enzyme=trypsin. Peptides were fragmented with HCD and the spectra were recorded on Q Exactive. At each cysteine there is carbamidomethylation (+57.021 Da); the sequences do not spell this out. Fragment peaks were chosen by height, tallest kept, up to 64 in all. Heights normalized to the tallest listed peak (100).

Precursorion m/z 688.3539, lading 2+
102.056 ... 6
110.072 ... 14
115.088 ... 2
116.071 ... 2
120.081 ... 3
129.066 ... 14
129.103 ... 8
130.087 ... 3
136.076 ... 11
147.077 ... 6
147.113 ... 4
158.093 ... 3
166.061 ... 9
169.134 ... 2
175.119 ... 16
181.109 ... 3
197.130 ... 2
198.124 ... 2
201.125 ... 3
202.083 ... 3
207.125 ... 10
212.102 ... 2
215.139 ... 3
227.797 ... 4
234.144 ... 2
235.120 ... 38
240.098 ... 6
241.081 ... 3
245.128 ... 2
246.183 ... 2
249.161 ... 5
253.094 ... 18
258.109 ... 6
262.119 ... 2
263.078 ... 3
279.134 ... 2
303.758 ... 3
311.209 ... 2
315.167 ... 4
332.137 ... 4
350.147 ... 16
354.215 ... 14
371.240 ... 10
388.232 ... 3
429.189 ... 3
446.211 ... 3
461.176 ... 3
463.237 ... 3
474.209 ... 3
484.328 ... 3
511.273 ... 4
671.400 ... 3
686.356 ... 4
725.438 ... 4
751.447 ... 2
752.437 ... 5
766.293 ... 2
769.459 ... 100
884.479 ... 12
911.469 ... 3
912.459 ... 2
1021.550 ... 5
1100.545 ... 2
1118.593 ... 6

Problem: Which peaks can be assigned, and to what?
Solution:
769.459,y7
235.120,internal PH
253.094,internal HD
350.147,internal PHD
175.119,y1
354.215,y3-17
110.072,immonium H
884.479,y8
371.240,y3
207.125,internal PH-28
240.098,b2-18
102.056,a1
1118.593,y10
258.109,b2
1021.550,y9
752.437,y7-17
511.273,y9^2+
215.139,internal TL
474.209,b4-18
484.328,y4
158.093,y1-17
241.081,b2-17
169.134,internal PV-28
751.447,y7-18
197.130,internal PV

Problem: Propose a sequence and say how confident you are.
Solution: EQPHDPSTLPVR
Assignment confidence: high, 99%